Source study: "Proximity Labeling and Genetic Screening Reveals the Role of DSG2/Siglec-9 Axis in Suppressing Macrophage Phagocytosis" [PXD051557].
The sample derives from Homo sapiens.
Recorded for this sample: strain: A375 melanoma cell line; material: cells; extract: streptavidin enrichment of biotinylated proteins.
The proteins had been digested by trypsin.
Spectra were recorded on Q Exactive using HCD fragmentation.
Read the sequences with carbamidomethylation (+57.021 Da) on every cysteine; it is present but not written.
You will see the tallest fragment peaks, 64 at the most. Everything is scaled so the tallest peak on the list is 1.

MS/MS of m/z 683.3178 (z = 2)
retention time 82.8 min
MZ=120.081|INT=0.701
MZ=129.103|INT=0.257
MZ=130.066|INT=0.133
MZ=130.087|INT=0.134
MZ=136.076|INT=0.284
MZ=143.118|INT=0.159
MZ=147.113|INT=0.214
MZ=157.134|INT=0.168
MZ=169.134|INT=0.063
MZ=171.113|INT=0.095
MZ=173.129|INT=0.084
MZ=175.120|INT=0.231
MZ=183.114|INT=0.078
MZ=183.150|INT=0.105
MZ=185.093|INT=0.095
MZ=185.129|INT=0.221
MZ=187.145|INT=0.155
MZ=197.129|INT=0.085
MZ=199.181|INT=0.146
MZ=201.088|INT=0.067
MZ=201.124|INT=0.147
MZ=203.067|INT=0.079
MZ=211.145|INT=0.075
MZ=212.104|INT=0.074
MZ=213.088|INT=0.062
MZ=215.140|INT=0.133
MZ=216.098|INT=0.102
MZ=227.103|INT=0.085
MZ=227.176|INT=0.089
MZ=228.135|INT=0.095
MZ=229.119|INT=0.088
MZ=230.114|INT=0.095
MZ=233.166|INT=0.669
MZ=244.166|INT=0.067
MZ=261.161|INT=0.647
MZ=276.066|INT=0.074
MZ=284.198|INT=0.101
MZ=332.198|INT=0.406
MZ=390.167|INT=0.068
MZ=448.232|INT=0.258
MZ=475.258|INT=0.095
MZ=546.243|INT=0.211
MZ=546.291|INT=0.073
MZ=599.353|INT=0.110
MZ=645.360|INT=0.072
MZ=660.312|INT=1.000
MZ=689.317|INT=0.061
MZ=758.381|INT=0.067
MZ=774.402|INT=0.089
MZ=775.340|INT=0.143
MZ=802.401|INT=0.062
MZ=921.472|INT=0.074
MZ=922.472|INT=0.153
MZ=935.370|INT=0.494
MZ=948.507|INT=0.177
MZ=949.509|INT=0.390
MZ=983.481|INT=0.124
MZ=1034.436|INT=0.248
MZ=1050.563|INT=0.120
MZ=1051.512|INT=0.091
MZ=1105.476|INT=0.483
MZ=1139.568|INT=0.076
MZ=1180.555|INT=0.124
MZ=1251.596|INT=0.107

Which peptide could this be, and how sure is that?
FLAVCDPDWSR
Est. probability: 99%

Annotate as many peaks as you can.
175.120,y1
448.232,y3
660.312,y5
775.340,y6
935.370,y7
1034.436,y8
1105.476,y9
261.161,b2
332.198,b3
233.166,a2
143.118,internal AV-CO
157.134,internal LA-CO
171.113,internal AV
185.093,internal DP-CO
185.129,internal LA
213.088,internal DP
276.066,internal CD
284.198,internal LAV
120.081,Imm-F